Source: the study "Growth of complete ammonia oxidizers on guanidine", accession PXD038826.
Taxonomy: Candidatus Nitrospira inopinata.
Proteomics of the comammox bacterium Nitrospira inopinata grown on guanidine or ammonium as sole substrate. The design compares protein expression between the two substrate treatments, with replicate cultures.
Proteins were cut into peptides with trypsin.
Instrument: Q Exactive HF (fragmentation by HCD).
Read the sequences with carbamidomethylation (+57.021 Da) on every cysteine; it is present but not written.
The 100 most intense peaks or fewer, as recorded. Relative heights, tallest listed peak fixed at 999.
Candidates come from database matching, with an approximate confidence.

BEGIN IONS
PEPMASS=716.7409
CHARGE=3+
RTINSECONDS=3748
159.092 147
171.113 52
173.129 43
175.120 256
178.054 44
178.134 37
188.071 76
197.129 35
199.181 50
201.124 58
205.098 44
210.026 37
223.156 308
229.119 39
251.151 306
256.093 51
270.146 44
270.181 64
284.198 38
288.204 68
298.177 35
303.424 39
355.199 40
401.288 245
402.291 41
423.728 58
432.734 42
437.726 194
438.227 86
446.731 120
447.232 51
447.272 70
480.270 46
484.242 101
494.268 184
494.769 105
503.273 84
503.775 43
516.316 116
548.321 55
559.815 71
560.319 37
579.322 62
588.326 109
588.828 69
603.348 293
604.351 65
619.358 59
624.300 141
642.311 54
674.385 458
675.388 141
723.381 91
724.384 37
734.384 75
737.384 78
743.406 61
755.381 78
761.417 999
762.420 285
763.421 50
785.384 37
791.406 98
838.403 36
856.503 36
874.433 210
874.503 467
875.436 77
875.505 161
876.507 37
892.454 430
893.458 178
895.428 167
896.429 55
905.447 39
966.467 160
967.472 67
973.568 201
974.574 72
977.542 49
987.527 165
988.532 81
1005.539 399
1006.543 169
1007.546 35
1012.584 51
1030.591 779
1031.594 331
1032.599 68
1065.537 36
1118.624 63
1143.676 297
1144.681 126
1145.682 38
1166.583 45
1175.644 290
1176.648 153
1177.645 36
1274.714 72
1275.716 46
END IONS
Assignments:
mz,ion
171.11,int. IG
173.13,int. VT-CO
175.12,y1
197.13,int. PV
201.12,int. VT
223.16,a2
229.12,int. DL
251.15,b2
270.18,int. IGV
284.20,int. IIG
288.20,y2
298.18,int. PVT
401.29,y3
402.29,y3 13C
437.73,b9-H2O++
438.23,b9-H2O++ 13C
446.73,b9++
447.23,b9++ 13C
447.27,b4
484.24,int. PVTAD
494.27,b10-H2O++
494.77,b10-H2O++ 13C
503.27,b10++
503.78,b10++ 13C
516.32,y4
548.32,b5
559.82,b11++
560.32,b11++ 13C
579.32,b12-H2O++
588.33,b12++
588.83,b12++ 13C
603.35,y5
604.35,y5 13C
619.36,b6
674.39,y6
675.39,y6 13C
734.38,b7
743.41,y7-H2O
761.42,y7
762.42,y7 13C
763.42,y7 13C2
791.41,b8
874.50,y8
875.51,y8 13C
876.51,y8 13C2
892.45,b9
893.46,b9 13C
973.57,y9
974.57,y9 13C
977.54,a10
987.53,b10-H2O
988.53,b10-H2O 13C
1005.54,b10
1006.54,b10 13C
1007.55,b10 13C2
1012.58,y10-H2O
1030.59,y10
1031.59,y10 13C
1032.60,y10 13C2
1118.62,b11
1143.68,y11
1144.68,y11 13C
1145.68,y11 13C2
1175.64,b12
1176.65,b12 13C
1177.65,b12 13C2
1274.71,b13
1275.72,b13 13C
Ranking:
- HIPVTADGTIIGVLSASDLLR 99%
PTMs: none
Molecular formula: C95H162N26O30
Calculated monoisotopic mass: 2147.1950 Da
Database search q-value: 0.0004
Source protein: CBS domain-containing protein (NITINOP_1780, A0A0S4KQN3)
Position in protein: 229-249
Taxon: Candidatus Nitrospira
Observed mass: 2147.201 Da
Residues the ladder does not order: H1-I2, P3-V4